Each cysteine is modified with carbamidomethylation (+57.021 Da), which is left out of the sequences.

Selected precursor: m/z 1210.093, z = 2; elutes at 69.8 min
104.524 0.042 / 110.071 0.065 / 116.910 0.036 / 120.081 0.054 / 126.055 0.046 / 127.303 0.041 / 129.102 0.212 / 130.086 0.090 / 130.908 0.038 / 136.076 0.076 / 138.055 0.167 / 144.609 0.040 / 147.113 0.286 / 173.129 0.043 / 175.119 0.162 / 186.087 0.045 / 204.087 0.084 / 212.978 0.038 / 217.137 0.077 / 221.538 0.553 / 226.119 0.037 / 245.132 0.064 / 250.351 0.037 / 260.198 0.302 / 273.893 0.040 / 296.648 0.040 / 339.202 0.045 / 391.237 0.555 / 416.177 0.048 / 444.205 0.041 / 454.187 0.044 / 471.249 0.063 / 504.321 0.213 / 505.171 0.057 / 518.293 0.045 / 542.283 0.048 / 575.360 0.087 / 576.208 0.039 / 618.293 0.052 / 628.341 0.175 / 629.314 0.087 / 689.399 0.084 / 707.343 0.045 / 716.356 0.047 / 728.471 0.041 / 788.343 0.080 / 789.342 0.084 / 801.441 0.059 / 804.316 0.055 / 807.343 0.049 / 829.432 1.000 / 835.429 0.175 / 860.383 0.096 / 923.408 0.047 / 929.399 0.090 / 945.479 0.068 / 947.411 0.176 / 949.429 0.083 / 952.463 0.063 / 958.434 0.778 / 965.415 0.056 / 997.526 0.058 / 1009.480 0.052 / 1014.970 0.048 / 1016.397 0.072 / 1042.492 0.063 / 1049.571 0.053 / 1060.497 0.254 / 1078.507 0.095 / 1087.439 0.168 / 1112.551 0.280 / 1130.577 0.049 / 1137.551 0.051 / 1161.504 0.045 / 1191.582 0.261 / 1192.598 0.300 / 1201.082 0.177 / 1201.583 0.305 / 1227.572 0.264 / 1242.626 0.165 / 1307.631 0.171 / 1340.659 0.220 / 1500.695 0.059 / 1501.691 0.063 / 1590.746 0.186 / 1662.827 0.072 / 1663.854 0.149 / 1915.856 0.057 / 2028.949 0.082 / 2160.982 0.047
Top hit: RWQASSLPADDLCTENAIMLK
Estimated confidence: 0.99
Modifications: only the fixed ones | Formula: C103H167N29O34S2 | Share of listed intensity explained: 58% | Bond coverage: 16 of 20 | Species: Homo sapiens | Stretches of unproven order: R1-Q3, P8-A9, T14-E15
Matched peaks: 829.432 (b7), 958.434 (b17^2), 391.237 (y3), 1201.583 (precursor-NH3^2), 260.198 (y2), 1192.598 (y10), 147.113 (y1), 1112.551 (b10), 1227.572 (b11), 1340.659 (b12), 504.321 (y4), 129.102 (y1-H2O), 1590.746 (y14), 1201.082 (precursor-H2O^2), 1307.631 (y11), 130.086 (y1-NH3), 629.314 (b5), 575.360 (y5), 689.399 (y6), 949.429 (b17-H2O^2), 2028.949 (b18), 217.137 (int(IM-CO)), 245.132 (int(IM)), 1501.691 (b13 13C), 471.249 (b3), 801.441 (a7), 1500.695 (b13), 997.526 (b9), 1915.856 (b17), 505.171 (int(CTEN)), 542.283 (b4), 1014.970 (b18^2), 416.177 (int(TENA)), 716.356 (b6), 186.087 (int(NA))

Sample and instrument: The sample is from Homo sapiens. The spectra were recorded with HCD fragmentation.